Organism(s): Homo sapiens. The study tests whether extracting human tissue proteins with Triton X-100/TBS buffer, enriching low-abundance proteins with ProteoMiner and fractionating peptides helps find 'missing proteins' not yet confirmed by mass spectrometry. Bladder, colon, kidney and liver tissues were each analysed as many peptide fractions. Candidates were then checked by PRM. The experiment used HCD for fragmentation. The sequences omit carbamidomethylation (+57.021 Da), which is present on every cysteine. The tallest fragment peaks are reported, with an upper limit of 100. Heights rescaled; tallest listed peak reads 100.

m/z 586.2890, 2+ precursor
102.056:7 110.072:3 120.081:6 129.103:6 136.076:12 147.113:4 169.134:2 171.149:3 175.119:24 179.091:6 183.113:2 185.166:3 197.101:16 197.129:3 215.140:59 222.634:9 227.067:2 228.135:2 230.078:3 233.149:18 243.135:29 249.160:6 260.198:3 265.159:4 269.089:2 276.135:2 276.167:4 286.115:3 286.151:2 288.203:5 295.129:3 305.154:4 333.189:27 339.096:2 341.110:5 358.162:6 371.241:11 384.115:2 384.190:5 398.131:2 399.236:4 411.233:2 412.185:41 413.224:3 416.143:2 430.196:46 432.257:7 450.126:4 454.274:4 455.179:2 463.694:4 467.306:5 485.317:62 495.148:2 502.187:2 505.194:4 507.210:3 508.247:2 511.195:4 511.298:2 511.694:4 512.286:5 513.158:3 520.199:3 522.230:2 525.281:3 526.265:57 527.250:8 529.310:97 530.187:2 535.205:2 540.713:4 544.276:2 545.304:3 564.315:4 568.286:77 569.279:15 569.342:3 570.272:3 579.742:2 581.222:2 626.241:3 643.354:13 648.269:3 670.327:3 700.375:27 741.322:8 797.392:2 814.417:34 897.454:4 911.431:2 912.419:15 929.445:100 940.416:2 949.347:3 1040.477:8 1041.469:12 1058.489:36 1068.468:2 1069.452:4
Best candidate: IEDNGNPVGTR
Posterior probability: 99%
Mods: none
Intensity explained: 49%
Backbone bonds with an ion: 10 of 10
Species: Homo sapiens
Stretches of unproven order: none
Explained peaks: 102.056 immonium E; 169.134 internal PV-CO; 175.119 y1; 197.129 internal PV; 215.140 a2; 230.078 internal DN; 243.135 b2; 265.159 y5^2; 276.167 y2; 286.115 internal NGN; 333.189 y3; 358.162 b3; 416.143 internal EDNG; 432.257 y4; 455.179 b4-NH3; 511.298 y5-H2O; 512.286 y5-NH3; 529.310 y5; 626.241 b6-NH3; 643.354 y6; 700.375 y7; 797.392 y8-NH3; 814.417 y8; 911.431 y9-H2O; 912.419 y9-NH3; 929.445 y9; 1040.477 y10-H2O; 1041.469 y10-NH3; 1058.489 y10